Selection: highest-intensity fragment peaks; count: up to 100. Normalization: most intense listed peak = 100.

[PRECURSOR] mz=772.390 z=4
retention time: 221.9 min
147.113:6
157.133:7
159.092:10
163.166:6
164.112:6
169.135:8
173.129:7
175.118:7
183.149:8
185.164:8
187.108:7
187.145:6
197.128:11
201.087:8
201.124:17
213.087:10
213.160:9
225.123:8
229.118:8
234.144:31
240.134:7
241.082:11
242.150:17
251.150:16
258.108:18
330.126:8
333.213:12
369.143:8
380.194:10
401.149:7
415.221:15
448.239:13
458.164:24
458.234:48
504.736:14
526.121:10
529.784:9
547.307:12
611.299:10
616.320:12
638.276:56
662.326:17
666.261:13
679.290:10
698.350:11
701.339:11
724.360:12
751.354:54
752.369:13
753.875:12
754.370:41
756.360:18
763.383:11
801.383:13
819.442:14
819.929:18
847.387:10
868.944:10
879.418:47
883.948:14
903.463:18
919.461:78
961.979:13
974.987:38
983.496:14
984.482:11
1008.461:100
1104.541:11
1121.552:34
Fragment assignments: y1 = 147.113 | y2 = 234.144 | y3 = 333.213 | y4 = 448.239 | y5 = 547.307 | y6 = 662.326 | y8 = 903.463 | y13²⁺ = 763.383 | y14²⁺ = 819.929 | y15²⁺ = 883.948 | y16²⁺ = 919.461 | y17²⁺ = 983.496 | y19²⁺ = 1104.541 | b2 = 251.150 | b3 = 380.194 | b5 = 638.276 | b6 = 751.354 | b7 = 879.418 | b8 = 1008.461 | b8²⁺ = 504.736 | b9 = 1121.552 | y13-H2O²⁺ = 754.370 | y17-NH3²⁺ = 974.987 | int. VS = 187.108 | int. ID-CO = 201.124 | int. ID = 229.118 | int. IQ = 242.150 | int. QE = 258.108 | int. DVD = 330.126
Peptide: LHEEEIQELQAQIQ[Deamidated]EQHVQIDVDVSK
Posterior probability: 45%
Next best: LHEEEIQELQAQIQEQ[Deamidated]HVQIDVDVSK, probability 45%
Localization is not certain.
Organism: Homo sapiens | Measured neutral mass: 3085.531 Da

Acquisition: The sample comes from Homo sapiens. Sample conditions: strain: U2OS; material: whole cell lysate; method: SILAC (light vs heavy arginine), Q Exactive Top10 DDA. The digestion used trypsin. Fragmentation technique: HCD.